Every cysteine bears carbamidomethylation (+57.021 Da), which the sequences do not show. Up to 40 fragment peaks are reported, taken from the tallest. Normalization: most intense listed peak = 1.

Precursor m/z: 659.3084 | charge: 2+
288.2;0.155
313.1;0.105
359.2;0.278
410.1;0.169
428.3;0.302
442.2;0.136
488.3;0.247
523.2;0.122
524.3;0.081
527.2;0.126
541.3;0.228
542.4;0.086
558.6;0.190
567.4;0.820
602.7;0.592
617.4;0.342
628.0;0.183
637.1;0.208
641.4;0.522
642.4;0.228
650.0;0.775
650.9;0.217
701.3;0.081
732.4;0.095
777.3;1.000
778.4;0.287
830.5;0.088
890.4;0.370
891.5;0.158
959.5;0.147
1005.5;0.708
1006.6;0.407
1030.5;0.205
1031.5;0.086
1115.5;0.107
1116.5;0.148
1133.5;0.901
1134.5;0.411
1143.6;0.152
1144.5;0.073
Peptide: [Acetyl]-AAQDLCEEALR, 0.75
Neutral mass: 1316.602 Da
Peak annotations: y2 = 288.2, b3 = 313.1, y3 = 359.2, b4-H2O = 410.1, b4 = 428.3, y4 = 488.3, b5-H2O = 523.2, b5 = 541.3, b5 isotope = 542.4, y9 2+ = 567.4, y10 2+ = 602.7, y5 = 617.4, p-H2O 2+ = 650.0, b6 = 701.3, y6 = 777.3, y6 isotope = 778.4, b7 = 830.5, y7 = 890.4, y7 isotope = 891.5, b8 = 959.5, y8 = 1005.5, y8 isotope = 1006.6, b9 = 1030.5, b9 isotope = 1031.5, y9-H2O or a10 = 1115.5, y9-NH3 = 1116.5, y9 = 1133.5, y9 isotope = 1134.5, b10 = 1143.6, b10 isotope = 1144.5

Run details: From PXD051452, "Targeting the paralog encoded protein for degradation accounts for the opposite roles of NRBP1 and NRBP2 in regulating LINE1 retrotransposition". The sample was taken from Homo sapiens. Recorded for this sample: strain: MCF-7; material: cells; extract: immunoprecipitate, in-gel trypsin digest. Cleaved with trypsin. Expect fragment mass errors of up to 0.5 m/z.